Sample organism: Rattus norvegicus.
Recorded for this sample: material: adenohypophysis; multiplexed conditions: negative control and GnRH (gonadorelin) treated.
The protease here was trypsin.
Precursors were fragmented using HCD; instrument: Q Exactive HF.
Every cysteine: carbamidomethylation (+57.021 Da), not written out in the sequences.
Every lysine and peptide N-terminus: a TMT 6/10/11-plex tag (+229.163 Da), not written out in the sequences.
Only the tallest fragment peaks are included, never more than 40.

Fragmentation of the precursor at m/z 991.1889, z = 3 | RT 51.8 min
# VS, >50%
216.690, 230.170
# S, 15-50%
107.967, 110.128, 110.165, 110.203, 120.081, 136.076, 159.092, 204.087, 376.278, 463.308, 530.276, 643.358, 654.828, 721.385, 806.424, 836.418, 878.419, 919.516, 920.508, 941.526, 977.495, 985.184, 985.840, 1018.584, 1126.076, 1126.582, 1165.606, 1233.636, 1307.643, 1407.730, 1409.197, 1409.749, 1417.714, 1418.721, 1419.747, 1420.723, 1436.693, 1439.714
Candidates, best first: no confident match
Neutral mass: 2970.545 Da